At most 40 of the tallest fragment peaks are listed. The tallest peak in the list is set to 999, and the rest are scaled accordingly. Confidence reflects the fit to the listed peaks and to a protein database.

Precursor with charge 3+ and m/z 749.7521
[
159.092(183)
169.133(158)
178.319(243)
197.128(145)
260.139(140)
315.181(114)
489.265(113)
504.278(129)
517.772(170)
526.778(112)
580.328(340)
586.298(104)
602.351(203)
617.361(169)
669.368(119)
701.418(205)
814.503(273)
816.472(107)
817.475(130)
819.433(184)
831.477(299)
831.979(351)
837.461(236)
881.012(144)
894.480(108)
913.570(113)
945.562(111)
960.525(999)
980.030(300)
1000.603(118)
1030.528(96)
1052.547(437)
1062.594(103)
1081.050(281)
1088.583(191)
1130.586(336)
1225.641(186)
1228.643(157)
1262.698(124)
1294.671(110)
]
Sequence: [Carbamyl]-EWKVPLLIHQPAYNLLNR, 0.30
Precursor neutral mass: 2246.234 Da
Peaks accounted for:
960.525 y8
831.979 y14^2 M+1
831.477 y14^2
1088.583 y9
1225.641 y10
159.092 immonium W
881.012 y15^2
504.278 int(YNLL)
586.298 b4

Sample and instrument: Sample details: organism: Homo sapiens; method: Orbitrap Fusion Lumos, trypsin digest, EThcD. The peptides come from proteins digested with trypsin. Fragmentation by HCD.